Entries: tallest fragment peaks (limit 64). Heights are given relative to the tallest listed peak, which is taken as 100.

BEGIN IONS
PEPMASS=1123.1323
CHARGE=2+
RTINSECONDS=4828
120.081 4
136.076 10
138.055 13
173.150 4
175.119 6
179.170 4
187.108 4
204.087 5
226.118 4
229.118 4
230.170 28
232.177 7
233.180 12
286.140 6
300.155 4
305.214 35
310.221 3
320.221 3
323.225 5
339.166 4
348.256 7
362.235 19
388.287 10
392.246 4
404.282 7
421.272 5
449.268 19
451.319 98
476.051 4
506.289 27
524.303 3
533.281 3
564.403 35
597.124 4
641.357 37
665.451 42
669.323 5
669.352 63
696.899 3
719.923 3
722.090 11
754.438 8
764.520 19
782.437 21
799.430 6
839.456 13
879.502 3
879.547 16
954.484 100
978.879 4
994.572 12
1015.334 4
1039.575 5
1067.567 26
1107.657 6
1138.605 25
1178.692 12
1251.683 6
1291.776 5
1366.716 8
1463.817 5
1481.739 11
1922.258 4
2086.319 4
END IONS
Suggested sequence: (tmtpro)-GSGYLGDIAIDDVTLK(tmtpro) (confidence 99%)
Formula: C88[13C]14H167N19[15N]4O32
Monoisotopic mass: 2244.2499 Da
Observed mass: 2244.250 Da
Peaks accounted for:
y(1) +K(tmtpro)	451.319
y(2) +L	564.403
y(3) +T	665.451
y(4) +V	764.520
y(5) +D	879.547
y(6) +D	994.572
y(7) +I	1107.657
y(8) +A	1178.692
y(9) +I	1291.776
y(11) +GD	1463.817
b(1) +(tmtpro)-G	362.235
b(2) +S	449.268
b(3) +G	506.289
b(4) +Y	669.352
b(5) +L	782.437
b(6) +G	839.456
b(7) +D	954.484
b(8) +I	1067.567
b(9) +A	1138.605
b(10) +I	1251.683
b(11) +D	1366.716
b(12) +D	1481.739
a(2)	421.272
a(4)	641.357
a(5)	754.438
a(8)	1039.575
int DI	229.118
int LGD	286.140
int DIA	300.155
immonium Y	136.076
intact tag	305.214

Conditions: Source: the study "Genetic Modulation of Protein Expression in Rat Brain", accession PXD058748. Sample origin: Rattus norvegicus. The sample: material: whole brain. Digestion: trypsin. Peptides were fragmented with HCD and the spectra were recorded on Orbitrap Fusion.